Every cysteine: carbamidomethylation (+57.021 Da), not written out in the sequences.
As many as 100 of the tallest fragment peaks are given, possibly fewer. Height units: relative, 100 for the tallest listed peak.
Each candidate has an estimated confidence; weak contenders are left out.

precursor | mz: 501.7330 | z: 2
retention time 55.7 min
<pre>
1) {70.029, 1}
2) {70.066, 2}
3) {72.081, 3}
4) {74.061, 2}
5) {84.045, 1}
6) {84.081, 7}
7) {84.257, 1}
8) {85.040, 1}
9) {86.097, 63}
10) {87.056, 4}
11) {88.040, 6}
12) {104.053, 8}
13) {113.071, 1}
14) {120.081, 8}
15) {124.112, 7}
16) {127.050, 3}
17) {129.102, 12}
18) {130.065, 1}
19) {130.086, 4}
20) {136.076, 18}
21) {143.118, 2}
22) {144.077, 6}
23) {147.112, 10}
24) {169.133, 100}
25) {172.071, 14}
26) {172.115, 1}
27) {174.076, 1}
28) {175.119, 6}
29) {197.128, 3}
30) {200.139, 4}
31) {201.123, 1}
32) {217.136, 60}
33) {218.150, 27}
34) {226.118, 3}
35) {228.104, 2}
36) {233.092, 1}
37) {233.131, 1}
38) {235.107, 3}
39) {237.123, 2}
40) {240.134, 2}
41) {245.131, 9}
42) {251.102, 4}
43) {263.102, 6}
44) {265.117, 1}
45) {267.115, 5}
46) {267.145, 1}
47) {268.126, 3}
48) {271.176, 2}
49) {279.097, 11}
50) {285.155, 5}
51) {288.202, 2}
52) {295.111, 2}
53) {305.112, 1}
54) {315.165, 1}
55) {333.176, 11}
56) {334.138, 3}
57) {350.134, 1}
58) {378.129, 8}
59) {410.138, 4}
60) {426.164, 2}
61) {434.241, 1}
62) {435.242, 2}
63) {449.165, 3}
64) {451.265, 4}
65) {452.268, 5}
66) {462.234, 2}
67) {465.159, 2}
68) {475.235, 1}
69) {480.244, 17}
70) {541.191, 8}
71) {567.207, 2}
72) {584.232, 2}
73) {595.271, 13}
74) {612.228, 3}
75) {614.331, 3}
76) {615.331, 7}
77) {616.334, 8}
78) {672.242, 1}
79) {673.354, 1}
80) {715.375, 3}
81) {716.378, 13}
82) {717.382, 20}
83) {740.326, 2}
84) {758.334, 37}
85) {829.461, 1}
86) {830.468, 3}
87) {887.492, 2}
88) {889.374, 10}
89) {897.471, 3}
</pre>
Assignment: LMYDFDAK 0.99
Modifications: none; Molecular formula: C46H67N9O14S; Calculated monoisotopic mass: 1001.4528 Da; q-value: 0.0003; Protein: Endopeptidase PepO (pepO, D8DUH8); Species: Segatella baroniae; Precursor neutral mass: 1001.451 Da
Peak identities: 147.112 y1; 218.150 y2; 333.176 y3; 480.244 y4; 595.271 y5; 758.334 y6; 889.374 y7; 245.131 b2; 129.102 y1-H2O; 130.086 y1-NH3; 200.139 y2-H2O; 201.123 y2-NH3; 315.165 y3-H2O; 462.234 y4-H2O; 740.326 y6-H2O; 217.136 a2; 235.107 internal DF-CO; 251.102 internal YD-CO; 263.102 internal DF; 267.115 internal MY-CO; 279.097 internal YD; 295.111 internal MY; 334.138 internal FDA; 378.129 internal DFD; 410.138 internal MYD; 426.164 internal YDF; 449.165 internal DFDA; 541.191 internal YDFD; 84.081 immonium K-NH3; 86.097 immonium L/I; 88.040 immonium D; 104.053 immonium M; 120.081 immonium F; 136.076 immonium Y
Apparently also in the isolation window: NGLTYYIR, charge 2, m/z 500.27; its peaks: 172.071 b2; 175.119 y1; 285.155 b3; 288.202 y2; 451.265 y3; 614.331 y4; 715.375 y5

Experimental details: The sample was taken from Segatella baroniae B14. Experimental condition: strain: B14; material: cells; medium: M2-B. Digested with trypsin. Spectra from Q Exactive HF, fragmentation method HCD.